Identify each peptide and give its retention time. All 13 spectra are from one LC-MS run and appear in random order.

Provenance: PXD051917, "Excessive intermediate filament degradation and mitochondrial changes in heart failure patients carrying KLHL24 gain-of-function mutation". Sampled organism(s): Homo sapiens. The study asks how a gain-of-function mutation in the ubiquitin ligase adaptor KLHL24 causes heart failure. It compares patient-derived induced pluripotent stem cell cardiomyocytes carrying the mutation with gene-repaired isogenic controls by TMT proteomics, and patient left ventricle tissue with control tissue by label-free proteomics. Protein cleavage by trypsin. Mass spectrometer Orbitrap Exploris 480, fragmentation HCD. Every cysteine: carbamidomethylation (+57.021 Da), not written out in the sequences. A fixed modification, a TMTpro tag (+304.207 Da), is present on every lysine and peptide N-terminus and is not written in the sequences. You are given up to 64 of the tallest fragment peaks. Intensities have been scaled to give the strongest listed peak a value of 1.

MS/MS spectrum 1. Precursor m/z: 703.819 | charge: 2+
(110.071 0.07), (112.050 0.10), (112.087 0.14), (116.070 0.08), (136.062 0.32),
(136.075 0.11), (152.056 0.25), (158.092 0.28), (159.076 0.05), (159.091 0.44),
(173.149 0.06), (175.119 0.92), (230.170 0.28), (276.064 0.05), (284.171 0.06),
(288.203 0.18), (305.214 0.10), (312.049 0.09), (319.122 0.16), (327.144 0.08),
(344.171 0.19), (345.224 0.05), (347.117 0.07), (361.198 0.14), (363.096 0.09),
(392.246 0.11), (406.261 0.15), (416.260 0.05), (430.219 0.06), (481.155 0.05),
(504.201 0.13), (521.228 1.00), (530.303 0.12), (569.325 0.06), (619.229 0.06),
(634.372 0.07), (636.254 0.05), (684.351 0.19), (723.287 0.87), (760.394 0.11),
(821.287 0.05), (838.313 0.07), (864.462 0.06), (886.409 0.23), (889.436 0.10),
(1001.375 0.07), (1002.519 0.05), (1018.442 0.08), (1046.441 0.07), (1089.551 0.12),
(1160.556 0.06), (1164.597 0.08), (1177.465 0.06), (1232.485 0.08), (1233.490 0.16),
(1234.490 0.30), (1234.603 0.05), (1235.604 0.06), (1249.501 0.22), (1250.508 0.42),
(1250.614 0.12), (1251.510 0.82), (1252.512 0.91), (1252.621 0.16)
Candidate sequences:
1. TYDSDCWR, 99%
Fragment matches: imm R-NH3 at 112.087, imm Y at 136.075, y1-NH3 at 158.092, imm W at 159.091, y1 at 175.119, internal-DC at 276.064, whole tag at 305.214, internal-CW-CO at 319.122, y2-NH3 at 344.171, internal-CW at 347.117, y2 at 361.198, internal-SDC at 363.096, b1 at 406.261, internal-YDSD at 481.155, y3-NH3 at 504.201, y3 at 521.228, b2 at 569.325, y4-NH3 at 619.229, y4 at 636.254, b3 at 684.351, y5 at 723.287, y6-NH3 at 821.287, y6 at 838.313, b5 at 886.409, y7 at 1001.375, a6 at 1018.442, b6 at 1046.441
RT: 66.3 min

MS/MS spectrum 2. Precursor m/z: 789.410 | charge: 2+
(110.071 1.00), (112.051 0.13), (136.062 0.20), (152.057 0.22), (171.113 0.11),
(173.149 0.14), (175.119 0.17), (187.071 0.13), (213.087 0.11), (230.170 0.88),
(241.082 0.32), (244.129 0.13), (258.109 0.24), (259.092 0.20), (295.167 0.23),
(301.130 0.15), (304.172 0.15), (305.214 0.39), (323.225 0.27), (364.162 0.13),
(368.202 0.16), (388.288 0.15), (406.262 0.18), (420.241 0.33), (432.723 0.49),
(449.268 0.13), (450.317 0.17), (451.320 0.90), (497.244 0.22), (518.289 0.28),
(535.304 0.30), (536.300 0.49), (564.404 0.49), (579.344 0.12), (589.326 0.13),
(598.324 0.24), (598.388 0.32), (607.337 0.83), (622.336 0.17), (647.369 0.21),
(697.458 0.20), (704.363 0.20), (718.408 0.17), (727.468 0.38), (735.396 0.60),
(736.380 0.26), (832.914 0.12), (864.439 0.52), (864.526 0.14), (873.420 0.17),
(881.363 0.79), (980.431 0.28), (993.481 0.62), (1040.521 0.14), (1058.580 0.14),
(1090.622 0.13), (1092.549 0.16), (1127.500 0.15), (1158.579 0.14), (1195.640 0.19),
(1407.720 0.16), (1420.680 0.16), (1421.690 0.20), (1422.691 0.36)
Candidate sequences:
1. DGECDVFK, 99%
Fragment matches: whole tag at 305.214, b1 at 420.241, a2 at 449.268, y1 at 451.320, y2 at 598.388, y3 at 697.458, b5 at 881.363, b6 at 980.431, b7 at 1127.500, y7 at 1158.579
RT: 79.0 min

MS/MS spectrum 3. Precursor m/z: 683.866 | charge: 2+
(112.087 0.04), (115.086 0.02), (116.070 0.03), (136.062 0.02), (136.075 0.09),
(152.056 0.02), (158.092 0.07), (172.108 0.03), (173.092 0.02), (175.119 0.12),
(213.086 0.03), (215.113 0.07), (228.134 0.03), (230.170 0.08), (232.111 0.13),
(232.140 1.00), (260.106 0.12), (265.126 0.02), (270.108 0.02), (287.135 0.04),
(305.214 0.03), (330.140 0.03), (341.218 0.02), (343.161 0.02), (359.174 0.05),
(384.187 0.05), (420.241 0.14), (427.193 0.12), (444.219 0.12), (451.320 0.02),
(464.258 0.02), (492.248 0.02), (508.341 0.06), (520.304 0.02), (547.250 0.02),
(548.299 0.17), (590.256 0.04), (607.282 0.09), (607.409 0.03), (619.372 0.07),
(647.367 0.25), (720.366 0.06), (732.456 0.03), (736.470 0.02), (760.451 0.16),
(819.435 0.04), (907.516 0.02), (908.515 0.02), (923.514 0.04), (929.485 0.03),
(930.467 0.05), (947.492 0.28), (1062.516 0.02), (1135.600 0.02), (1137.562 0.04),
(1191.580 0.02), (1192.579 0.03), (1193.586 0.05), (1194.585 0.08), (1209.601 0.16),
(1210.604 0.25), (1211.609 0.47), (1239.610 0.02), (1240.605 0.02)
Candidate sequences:
1. DQVIYPDGR, 99%
Fragment matches: imm R-NH3 at 112.087, imm Y at 136.075, y1-NH3 at 158.092, y1 at 175.119, internal-PD at 213.086, y2-NH3 at 215.113, internal-QV at 228.134, y2 at 232.140, internal-PDG at 270.108, whole tag at 305.214, y3-NH3 at 330.140, internal-QVI at 341.218, b1 at 420.241, y4-NH3 at 427.193, y4 at 444.219, a2 at 520.304, b2 at 548.299, y5-NH3 at 590.256, y5 at 607.282, a3 at 619.372, b3 at 647.367, y6 at 720.366, a4 at 732.456, b4 at 760.451, y7 at 819.435, b5 at 923.514, y8-H2O at 929.485, y8-NH3 at 930.467, y8 at 947.492, b7 at 1135.600
RT: 67.9 min

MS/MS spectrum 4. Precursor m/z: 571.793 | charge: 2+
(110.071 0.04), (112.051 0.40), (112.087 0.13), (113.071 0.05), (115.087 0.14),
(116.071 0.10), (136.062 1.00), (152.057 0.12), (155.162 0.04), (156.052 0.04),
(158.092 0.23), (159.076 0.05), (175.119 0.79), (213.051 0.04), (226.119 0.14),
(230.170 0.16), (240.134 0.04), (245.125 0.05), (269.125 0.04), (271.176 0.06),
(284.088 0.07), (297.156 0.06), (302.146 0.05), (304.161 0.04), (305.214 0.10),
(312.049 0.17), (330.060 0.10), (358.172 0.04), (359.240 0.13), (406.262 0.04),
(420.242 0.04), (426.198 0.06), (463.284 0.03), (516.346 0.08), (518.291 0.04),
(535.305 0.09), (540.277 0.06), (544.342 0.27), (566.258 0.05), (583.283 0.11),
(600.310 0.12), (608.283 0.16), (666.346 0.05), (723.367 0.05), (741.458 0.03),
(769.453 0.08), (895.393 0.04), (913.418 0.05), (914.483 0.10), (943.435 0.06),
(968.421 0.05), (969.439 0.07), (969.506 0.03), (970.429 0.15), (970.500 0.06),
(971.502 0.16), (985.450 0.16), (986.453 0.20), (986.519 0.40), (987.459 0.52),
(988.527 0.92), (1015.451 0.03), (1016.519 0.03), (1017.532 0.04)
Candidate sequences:
1. TEMGTGSR, 99%
Fragment matches: imm R-NH3 at 112.087, y1-NH3 at 158.092, y1 at 175.119, y2-NH3 at 245.125, y3-NH3 at 302.146, whole tag at 305.214, b1 at 406.262, b2 at 535.305, y6 at 608.283, b3 at 666.346, b4 at 723.367
RT: 42.8 min

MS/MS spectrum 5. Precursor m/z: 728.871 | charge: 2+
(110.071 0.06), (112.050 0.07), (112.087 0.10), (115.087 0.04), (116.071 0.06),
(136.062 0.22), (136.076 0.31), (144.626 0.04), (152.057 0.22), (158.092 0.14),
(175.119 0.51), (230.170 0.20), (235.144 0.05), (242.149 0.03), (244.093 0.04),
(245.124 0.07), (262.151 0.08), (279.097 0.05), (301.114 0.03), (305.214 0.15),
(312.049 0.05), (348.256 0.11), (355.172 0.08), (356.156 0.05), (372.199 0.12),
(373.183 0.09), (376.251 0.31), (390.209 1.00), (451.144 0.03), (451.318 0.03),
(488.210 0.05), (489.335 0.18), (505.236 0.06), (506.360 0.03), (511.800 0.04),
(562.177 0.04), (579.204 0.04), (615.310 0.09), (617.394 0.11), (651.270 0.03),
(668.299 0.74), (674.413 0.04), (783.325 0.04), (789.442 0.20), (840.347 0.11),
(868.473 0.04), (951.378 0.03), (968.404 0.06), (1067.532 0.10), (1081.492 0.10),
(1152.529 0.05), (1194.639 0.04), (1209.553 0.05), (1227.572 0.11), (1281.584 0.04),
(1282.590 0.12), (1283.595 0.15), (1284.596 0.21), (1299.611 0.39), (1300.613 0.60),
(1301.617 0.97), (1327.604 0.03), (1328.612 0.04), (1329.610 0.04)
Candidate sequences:
1. ALQGDYDQSR, 99%
Fragment matches: imm R-NH3 at 112.087, imm Y at 136.076, y1-NH3 at 158.092, y1 at 175.119, internal-LQ at 242.149, internal-DQ at 244.093, y2-NH3 at 245.124, y2 at 262.151, internal-DY at 279.097, internal-QGD at 301.114, whole tag at 305.214, a1 at 348.256, y3-H2O at 372.199, y3-NH3 at 373.183, b1 at 376.251, y3 at 390.209, internal-GDYD at 451.144, y4-NH3 at 488.210, b2 at 489.335, y4 at 505.236, b3 at 617.394, y5-NH3 at 651.270, y5 at 668.299, b4 at 674.413, y6 at 783.325, b5 at 789.442, y7 at 840.347, y8-NH3 at 951.378, y8 at 968.404, b7 at 1067.532, y9 at 1081.492
RT: 59.3 min

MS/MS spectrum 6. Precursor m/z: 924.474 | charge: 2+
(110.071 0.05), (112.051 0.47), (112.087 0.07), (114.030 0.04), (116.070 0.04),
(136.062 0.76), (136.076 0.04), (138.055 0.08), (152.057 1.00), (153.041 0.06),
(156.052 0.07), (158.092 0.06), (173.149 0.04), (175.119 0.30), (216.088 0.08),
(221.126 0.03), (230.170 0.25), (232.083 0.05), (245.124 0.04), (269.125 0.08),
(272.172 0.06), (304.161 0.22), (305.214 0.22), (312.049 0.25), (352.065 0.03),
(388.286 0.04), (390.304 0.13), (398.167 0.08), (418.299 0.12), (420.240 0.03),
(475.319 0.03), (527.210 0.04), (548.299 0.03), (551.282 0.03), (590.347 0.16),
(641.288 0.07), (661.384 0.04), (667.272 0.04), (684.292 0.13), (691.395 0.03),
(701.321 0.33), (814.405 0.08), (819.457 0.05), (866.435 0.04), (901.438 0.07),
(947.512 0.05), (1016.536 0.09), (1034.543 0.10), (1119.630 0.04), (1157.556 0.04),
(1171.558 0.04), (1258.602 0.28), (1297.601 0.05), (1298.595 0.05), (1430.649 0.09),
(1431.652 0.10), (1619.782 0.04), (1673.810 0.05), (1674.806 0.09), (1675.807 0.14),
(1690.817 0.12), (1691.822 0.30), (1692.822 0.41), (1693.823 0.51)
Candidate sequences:
1. LGDTQQSIPGNEER, 99%
Fragment matches: imm R-NH3 at 112.087, y1-NH3 at 158.092, y1 at 175.119, internal-PGN at 269.125, y2 at 304.161, whole tag at 305.214, a1 at 390.304, internal-PGNE at 398.167, b1 at 418.299, b2 at 475.319, internal-PGNEE at 527.210, b3 at 590.347, y6-NH3 at 684.292, b4 at 691.395, y6 at 701.321, y7 at 814.405, b5 at 819.457, y8 at 901.438, b6 at 947.512, b7-H2O at 1016.536, b7 at 1034.543, y10 at 1157.556, y11 at 1258.602, y13 at 1430.649, y13 isotope at 1431.652
RT: 69.3 min

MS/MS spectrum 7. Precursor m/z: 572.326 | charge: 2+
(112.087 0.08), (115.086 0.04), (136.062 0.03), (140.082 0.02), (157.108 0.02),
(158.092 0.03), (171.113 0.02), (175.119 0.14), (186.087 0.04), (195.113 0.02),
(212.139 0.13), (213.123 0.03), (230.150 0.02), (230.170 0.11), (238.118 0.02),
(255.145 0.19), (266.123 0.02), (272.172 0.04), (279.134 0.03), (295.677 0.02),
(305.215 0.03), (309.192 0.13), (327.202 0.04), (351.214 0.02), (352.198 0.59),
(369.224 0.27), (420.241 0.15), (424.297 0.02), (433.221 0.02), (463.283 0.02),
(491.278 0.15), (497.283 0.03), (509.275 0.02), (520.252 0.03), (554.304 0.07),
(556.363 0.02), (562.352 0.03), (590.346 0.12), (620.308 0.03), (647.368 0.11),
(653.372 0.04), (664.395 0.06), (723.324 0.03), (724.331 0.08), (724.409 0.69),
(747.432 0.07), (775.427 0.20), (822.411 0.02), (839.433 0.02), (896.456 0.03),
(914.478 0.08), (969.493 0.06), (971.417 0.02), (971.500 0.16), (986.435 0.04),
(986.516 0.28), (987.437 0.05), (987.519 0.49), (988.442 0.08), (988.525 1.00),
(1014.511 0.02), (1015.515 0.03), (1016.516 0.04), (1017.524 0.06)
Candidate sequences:
1. DAVGQPPR, 99%
Fragment matches: imm R-NH3 at 112.087, y1-H2O at 157.108, y1-NH3 at 158.092, internal-AV at 171.113, y1 at 175.119, internal-GQ at 186.087, internal-PP at 195.113, y2-NH3 at 255.145, y2 at 272.172, whole tag at 305.215, y3-H2O at 351.214, y3-NH3 at 352.198, y3 at 369.224, b1 at 420.241, a2 at 463.283, b2 at 491.278, y4 at 497.283, y5 at 554.304, a3 at 562.352, b3 at 590.346, b4 at 647.368, y6 at 653.372, y7 at 724.409, a5 at 747.432, b5 at 775.427
RT: 49.5 min

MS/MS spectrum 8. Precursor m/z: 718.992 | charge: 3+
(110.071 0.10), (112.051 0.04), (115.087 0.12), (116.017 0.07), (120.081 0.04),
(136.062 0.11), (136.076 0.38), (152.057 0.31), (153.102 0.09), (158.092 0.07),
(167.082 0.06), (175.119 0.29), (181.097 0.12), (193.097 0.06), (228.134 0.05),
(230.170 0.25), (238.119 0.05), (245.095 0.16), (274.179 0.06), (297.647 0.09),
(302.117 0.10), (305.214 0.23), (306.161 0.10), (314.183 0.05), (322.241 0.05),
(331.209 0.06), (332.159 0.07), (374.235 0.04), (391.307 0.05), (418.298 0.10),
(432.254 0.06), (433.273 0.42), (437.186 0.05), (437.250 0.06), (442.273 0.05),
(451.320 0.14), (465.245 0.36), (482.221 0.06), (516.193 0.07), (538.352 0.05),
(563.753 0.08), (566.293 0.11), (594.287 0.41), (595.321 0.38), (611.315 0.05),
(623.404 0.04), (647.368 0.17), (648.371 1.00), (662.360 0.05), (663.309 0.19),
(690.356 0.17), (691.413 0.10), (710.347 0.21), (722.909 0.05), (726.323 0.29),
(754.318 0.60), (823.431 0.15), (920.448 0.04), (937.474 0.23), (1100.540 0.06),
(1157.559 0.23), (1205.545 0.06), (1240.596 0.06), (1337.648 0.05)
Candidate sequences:
1. CECPM[Oxidation]GYNLDYTGVR, 99%
Fragment matches: imm Y at 136.076, y1-NH3 at 158.092, y1 at 175.119, internal-NL at 228.134, internal-PM[Oxidation] at 245.095, internal-PM[Oxidation]G at 302.117, whole tag at 305.214, y3-NH3 at 314.183, y3 at 331.209, y4 at 432.254, a1 at 437.250, b1 at 465.245, a2 at 566.293, b2 at 594.287, y5 at 595.321, y6 at 710.347, a3 at 726.323, b3 at 754.318, y7 at 823.431, y8-NH3 at 920.448, y8 at 937.474, y9 at 1100.540, y10 at 1157.559, y11-CH4SO at 1240.596, y12-CH4SO at 1337.648
RT: 81.3 min

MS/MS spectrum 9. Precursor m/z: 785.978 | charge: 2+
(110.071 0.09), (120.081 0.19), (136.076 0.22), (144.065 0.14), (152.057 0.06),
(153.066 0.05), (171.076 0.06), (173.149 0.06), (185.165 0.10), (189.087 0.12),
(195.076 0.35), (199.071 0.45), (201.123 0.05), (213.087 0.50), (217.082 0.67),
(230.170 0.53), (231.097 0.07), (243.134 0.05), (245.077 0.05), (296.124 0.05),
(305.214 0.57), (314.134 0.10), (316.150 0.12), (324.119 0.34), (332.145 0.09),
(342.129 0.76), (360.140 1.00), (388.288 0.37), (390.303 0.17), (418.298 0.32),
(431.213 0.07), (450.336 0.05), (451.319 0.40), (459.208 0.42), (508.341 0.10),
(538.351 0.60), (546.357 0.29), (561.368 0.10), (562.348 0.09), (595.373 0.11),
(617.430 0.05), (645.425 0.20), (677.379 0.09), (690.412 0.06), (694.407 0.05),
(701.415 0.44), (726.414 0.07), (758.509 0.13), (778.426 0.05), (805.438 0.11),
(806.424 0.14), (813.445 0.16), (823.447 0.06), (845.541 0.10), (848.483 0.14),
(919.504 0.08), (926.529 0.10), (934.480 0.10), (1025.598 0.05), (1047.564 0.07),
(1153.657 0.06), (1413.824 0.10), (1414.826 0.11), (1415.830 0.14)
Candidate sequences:
1. IQVLSMSGK, 99%
Fragment matches: whole tag at 305.214, a1 at 390.303, b1 at 418.298, y1 at 451.319, y2 at 508.341, b2 at 546.357, y3 at 595.373, a3 at 617.430, b3 at 645.425, y4 at 726.414, b4 at 758.509, y5 at 813.445, b5 at 845.541, y6 at 926.529, y7 at 1025.598, y8 at 1153.657
RT: 99.3 min

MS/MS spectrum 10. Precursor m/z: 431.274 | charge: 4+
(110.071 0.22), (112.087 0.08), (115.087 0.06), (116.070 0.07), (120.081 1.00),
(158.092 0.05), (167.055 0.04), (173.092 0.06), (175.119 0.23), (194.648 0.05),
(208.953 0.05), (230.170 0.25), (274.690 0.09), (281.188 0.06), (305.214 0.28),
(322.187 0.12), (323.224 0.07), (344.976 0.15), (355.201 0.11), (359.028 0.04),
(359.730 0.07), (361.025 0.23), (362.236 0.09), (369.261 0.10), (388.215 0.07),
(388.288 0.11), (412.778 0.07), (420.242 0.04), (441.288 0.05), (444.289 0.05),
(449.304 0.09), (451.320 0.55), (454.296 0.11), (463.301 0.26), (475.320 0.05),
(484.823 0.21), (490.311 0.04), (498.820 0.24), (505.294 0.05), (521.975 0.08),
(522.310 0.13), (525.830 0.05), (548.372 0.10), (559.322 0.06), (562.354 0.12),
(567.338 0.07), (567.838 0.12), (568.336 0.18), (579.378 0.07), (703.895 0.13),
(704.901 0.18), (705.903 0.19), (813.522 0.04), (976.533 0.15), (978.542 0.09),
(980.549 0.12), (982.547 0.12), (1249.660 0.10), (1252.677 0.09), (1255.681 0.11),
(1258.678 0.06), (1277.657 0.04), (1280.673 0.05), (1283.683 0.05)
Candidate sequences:
1. KSTAFQK, 99%
Fragment matches: imm F at 120.081, whole tag at 305.214, b1 2+ at 369.261, b2 2+ at 412.778, y1 at 451.320, b3-H2O 2+ at 454.296, b3 2+ at 463.301, b4-NH3 2+ at 490.311, b4 2+ at 498.820, y2-NH3 at 562.354, y2 at 579.378
RT: 69.7 min

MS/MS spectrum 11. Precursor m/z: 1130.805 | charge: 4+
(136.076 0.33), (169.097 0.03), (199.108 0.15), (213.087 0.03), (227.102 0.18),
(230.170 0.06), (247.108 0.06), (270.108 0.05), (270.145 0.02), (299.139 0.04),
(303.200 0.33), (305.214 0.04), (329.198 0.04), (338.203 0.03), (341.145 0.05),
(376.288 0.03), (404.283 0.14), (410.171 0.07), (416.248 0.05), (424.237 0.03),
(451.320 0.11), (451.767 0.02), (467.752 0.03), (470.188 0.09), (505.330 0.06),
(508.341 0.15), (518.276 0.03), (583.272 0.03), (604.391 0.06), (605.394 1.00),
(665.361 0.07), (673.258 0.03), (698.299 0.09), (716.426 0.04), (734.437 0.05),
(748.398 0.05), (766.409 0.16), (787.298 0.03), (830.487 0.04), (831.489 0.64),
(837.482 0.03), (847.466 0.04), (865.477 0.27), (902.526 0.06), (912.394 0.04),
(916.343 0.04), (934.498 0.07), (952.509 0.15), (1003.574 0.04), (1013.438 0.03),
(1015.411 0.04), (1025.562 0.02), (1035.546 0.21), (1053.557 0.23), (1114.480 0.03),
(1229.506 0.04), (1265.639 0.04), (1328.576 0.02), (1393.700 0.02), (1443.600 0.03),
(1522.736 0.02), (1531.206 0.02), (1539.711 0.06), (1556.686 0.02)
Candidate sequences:
1. VTCTVSTPDGAELDVDVVENHDGTFDIYYTAPEPGK, 99%
Fragment matches: imm Y at 136.076, internal-AP at 169.097, internal-TP at 199.108, internal-PD at 213.087, internal-PE at 227.102, internal-PDG at 270.108, internal-TAP at 270.145, y3 2+ at 303.200, whole tag at 305.214, internal-PDGA at 341.145, a1 at 376.288, b1 at 404.283, y5 2+ at 416.248, y1 at 451.320, y6 2+ at 451.767, internal-PDGAE at 470.188, b2 at 505.330, y2 at 508.341, internal-PDGAEL at 583.272, y3 at 605.394, b3 at 665.361, y4-H2O at 716.426, y4 at 734.437, b4-H2O at 748.398, b4 at 766.409, y5 at 831.489, a5 at 837.482, b5-H2O at 847.466, b5 at 865.477, y6 at 902.526, b6-H2O at 934.498, b6 at 952.509, y7 at 1003.574, a7 at 1025.562, b7-H2O at 1035.546, b7 at 1053.557, b9 at 1265.639, b11 at 1393.700, b12 at 1522.736, b26-NH3 2+ at 1531.206, b26 2+ at 1539.711
RT: 117.2 min

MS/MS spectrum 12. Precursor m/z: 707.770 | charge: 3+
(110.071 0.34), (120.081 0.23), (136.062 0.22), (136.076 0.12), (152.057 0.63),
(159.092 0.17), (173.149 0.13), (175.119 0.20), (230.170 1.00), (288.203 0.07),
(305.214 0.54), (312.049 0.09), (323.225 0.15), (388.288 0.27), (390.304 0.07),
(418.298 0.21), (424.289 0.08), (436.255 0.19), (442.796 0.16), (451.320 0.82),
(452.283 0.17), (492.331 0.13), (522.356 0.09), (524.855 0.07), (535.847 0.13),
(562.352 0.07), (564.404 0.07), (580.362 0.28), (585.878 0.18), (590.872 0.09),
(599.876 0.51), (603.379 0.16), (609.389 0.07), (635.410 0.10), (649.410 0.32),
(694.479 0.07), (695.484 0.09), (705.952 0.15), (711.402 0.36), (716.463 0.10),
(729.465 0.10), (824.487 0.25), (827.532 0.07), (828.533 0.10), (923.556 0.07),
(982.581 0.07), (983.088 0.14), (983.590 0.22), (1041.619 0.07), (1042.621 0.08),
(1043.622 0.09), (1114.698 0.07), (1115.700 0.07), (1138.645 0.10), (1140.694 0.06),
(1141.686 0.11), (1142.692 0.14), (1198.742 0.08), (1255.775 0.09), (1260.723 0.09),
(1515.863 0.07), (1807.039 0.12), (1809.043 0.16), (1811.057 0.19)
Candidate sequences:
1. FKVSQVIMEK, 99%
Fragment matches: imm F at 120.081, whole tag at 305.214, a1 at 424.289, b2 2+ at 442.796, y1 at 451.320, b1 at 452.283, b3 2+ at 492.331, b4 2+ at 535.847, y2-H2O at 562.352, y2 at 580.362, b5-H2O 2+ at 590.872, b5 2+ at 599.876, b6 2+ at 649.410, b7 2+ at 705.952, y3 at 711.402, y4 at 824.487, y5 at 923.556, y7 at 1138.645, b5 at 1198.742
RT: 102.5 min

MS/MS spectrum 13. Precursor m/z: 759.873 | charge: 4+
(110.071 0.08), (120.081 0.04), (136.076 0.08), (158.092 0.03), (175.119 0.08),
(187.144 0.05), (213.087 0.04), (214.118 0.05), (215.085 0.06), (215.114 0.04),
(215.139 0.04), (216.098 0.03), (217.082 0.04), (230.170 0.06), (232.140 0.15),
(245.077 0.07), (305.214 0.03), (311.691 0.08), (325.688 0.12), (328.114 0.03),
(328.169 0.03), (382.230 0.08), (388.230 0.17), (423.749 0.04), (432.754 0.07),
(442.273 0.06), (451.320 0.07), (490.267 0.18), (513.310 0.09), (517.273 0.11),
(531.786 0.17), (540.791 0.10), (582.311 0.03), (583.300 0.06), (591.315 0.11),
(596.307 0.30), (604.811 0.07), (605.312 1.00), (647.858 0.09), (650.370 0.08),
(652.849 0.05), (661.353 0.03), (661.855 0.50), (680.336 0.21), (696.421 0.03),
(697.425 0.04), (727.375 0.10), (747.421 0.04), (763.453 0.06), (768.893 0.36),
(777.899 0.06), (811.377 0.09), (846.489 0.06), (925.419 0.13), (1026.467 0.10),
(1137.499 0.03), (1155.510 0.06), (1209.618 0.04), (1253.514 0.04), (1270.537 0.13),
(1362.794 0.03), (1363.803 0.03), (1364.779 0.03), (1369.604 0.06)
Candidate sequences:
1. HAHLTDTEIMTLVDETNMYEGVGR, 99%
Fragment matches: imm H at 110.071, imm Y at 136.076, y1-NH3 at 158.092, y1 at 175.119, internal-LT-CO at 187.144, internal-GVG at 214.118, y2-NH3 at 215.114, internal-LT at 215.139, internal-TN at 216.098, internal-TD at 217.082, y2 at 232.140, internal-DE at 245.077, whole tag at 305.214, b3 2+ at 325.688, b4 2+ at 382.230, y4 at 388.230, b5-H2O 2+ at 423.749, b5 2+ at 432.754, b1 at 442.273, b6 2+ at 490.267, b2 at 513.310, y5 at 517.273, b7-H2O 2+ at 531.786, b7 2+ at 540.791, b8-H2O 2+ at 596.307, b8 2+ at 605.312, b3 at 650.370, b9-H2O 2+ at 652.849, b9 2+ at 661.855, y6 at 680.336, b10 2+ at 727.375, b4 at 763.453, b11-H2O 2+ at 768.893, b11 2+ at 777.899, y7 at 811.377, b5-H2O at 846.489, y8 at 925.419, y9 at 1026.467, y10 at 1155.510, b8 at 1209.618, y11-NH3 at 1253.514, y11 at 1270.537, y12 at 1369.604
RT: 109.4 min